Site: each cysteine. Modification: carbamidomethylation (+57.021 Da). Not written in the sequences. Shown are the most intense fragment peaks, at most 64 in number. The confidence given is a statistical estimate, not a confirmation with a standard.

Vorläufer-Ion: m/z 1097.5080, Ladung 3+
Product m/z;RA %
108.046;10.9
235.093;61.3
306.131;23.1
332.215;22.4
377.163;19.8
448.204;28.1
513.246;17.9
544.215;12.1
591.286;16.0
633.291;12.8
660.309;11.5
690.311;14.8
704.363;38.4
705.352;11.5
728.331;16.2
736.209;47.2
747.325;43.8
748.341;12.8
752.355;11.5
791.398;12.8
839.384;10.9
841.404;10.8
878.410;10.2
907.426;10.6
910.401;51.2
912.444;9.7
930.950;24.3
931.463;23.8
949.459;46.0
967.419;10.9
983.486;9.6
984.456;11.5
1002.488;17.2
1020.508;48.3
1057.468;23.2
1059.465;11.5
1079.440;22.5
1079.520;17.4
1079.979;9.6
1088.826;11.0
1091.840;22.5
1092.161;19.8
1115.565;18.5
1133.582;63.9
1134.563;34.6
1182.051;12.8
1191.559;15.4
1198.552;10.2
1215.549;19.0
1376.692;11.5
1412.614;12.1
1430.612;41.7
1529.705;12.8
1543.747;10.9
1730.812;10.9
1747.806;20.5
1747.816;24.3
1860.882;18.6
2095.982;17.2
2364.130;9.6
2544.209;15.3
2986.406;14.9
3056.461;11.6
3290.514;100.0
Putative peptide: LADQYLSSAALGDANADAISQGTFYGGGQAAASE
Confidence: very strong
Mods: none; Mass error: +0.3 ppm; Intensity explained: 64%; Bond coverage: 20 of 33; Precursor neutral mass: 3289.502 Da; Peptide ends: one end was not made by the enzyme; Order taken from the database: L1-Y5, G12-A14, N15-A18, S20-Q21, G22-T23, G28-Q29, S33-E34
Matched peaks: 3290.514 parent, 1133.582 b11, 235.093 y2, 910.401 y10, 1020.508 b10, 949.459 b9, 747.325 y9, 1430.612 y15, 704.363 b6, 448.204 y5, 1747.816 b18, 931.463 b9-H2O, 1057.468 y11, 306.131 y3, 1091.840 parent-NH3 3+, 377.163 y4, 1215.549 y13, 1860.882 b19, 1115.565 b11-H2O, 1002.488 b10-H2O, 591.286 b5, 2544.209 b25, 690.311 y8, 633.291 y7, 791.398 b7, 1412.614 y15-H2O, 3056.461 b32, 1376.692 b14, 1543.747 b16-H2O, 1730.812 b18-NH3, 878.410 b8, 2364.130 b24-NH3

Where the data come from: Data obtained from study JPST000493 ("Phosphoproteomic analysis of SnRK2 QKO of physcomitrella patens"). Recorded for this sample: organism: Physcomitrella patens. Proteolytic enzyme: trypsin. Instrument of acquisition: TripleTOF 5600.